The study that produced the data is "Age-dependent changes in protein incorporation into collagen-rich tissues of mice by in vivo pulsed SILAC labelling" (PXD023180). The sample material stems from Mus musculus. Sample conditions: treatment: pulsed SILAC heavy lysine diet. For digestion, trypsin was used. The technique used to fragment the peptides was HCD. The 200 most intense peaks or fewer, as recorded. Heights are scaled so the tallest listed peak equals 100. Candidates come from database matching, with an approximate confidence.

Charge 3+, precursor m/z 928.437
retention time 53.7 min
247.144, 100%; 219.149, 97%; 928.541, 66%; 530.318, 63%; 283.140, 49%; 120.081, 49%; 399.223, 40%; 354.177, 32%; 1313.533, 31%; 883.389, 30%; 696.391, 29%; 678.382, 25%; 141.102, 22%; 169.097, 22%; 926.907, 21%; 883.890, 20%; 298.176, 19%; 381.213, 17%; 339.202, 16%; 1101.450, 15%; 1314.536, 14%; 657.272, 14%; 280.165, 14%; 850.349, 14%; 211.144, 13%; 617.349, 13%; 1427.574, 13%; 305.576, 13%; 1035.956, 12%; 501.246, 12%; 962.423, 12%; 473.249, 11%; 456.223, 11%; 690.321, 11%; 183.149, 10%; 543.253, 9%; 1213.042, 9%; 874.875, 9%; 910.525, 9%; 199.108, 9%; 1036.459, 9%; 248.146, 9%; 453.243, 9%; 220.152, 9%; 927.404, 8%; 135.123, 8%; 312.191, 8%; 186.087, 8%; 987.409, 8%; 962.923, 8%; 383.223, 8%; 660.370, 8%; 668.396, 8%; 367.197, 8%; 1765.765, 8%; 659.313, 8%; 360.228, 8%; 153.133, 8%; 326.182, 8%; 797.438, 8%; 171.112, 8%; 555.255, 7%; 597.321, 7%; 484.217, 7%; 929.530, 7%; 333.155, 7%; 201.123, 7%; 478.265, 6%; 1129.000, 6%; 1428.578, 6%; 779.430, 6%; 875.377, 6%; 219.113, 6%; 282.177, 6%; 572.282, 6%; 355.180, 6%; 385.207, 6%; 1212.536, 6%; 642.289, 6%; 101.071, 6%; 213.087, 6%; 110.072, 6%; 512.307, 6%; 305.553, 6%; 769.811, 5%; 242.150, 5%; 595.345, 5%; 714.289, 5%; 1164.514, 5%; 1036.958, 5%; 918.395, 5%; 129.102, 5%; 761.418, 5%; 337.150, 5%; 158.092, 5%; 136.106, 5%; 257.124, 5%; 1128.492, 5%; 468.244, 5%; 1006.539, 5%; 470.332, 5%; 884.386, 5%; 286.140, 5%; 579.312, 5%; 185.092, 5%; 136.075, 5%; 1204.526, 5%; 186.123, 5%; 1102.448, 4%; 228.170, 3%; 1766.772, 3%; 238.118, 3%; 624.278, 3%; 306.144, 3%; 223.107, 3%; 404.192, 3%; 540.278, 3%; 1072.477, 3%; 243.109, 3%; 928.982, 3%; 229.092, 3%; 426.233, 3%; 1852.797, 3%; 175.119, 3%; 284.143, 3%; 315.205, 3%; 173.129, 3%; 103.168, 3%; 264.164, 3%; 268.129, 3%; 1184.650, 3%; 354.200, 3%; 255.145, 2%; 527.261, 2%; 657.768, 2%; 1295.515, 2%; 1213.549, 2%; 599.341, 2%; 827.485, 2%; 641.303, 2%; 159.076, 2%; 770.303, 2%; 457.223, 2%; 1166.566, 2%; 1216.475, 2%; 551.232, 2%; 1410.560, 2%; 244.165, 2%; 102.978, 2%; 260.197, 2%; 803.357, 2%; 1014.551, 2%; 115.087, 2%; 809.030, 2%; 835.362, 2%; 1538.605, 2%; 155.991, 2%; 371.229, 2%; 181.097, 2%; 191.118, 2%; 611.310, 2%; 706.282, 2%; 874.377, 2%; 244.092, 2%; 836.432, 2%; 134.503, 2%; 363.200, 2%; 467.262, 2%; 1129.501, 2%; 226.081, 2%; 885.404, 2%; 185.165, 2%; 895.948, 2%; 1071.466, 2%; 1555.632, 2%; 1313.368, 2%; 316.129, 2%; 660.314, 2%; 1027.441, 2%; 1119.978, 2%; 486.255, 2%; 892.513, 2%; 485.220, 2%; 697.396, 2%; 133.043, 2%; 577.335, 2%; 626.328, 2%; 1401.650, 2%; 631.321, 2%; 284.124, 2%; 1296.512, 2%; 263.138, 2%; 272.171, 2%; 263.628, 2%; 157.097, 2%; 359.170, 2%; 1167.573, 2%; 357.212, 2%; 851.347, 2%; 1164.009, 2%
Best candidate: FVLPANAFASPLQNPDNHC(cam)FC(cam)TEK(+6)
Estimated confidence: confident, 99%
Share of listed intensity explained: 59%
Protein match: Platelet glycoprotein 4 (Cd36, Q08857)
Measured neutral mass: 2782.289 Da
Fragment matches:
101.071 → imm Q
110.072 → imm H
120.081 → imm F
133.043 → imm C(cam)
135.123 → y1-H2O
136.106 → y1-NH3
141.102 → internal-PA-CO
153.133 → y1
157.097 → internal-SP-CO
158.092 → internal-AN-CO
159.076 → internal-AS
169.097 → internal-PA
183.149 → internal-LP-CO
185.092 → internal-SP
186.087 → internal-AN
191.118 → internal-AF-CO
211.144 → internal-LP
213.087 → internal-PD
219.113 → internal-AF
219.149 → a2
220.152 → a2 isotope
242.150 → internal-LQ
243.109 → internal-QN
247.144 → b2
248.146 → b2 isotope
257.124 → internal-ANA
264.164 → y2-H2O
280.165 → internal-SPL-H2O
282.177 → y2
283.140 → internal-PAN
284.143 → internal-PAN isotope
298.176 → internal-SPL
306.144 → internal-FAS
333.155 → internal-NAF
337.150 → y5-NH3^2
339.202 → internal-PLQ
354.177 → internal-PANA
355.180 → internal-PANA isotope
360.228 → b3
383.223 → y3
404.192 → internal-ANAF
426.233 → internal-SPLQ
453.243 → internal-PLQN
501.246 → internal-PANAF
543.253 → y4
551.232 → y8^2
572.282 → internal-PANAFA
657.272 → y10^2
657.768 → y10^2 isotope
690.321 → y5
714.289 → y11^2
769.811 → y12-NH3^2
850.349 → y6
851.347 → y6 isotope
874.377 → y14-H2O^2
874.875 → y14-NH3^2
875.377 → y14-NH3^2 isotope
883.389 → y14^2
883.890 → y14^2 isotope
884.386 → y14^2 2nd isotope
918.395 → y15-NH3^2
962.423 → y16^2
962.923 → y16^2 isotope
987.409 → y7
1027.441 → y17-NH3^2
1035.956 → y17^2
1036.459 → y17^2 isotope
1036.958 → y17^2 2nd isotope
1071.466 → y18^2
1101.450 → y8
1102.448 → y8 isotope
1119.978 → y19-NH3^2
1128.492 → y19^2
1129.000 → y19^2 isotope
1129.501 → y19^2 2nd isotope
1164.009 → y20^2
1212.536 → y21^2
1213.042 → y21^2 isotope
1213.549 → y21^2 2nd isotope
1216.475 → y9
1295.515 → y10-H2O
1296.512 → y10-H2O isotope
1313.533 → y10
1314.536 → y10 isotope
1410.560 → y11-NH3
1427.574 → y11
1428.578 → y11 isotope
1538.605 → y12-NH3
1555.632 → y12
1765.765 → y14
1766.772 → y14 isotope
1852.797 → y15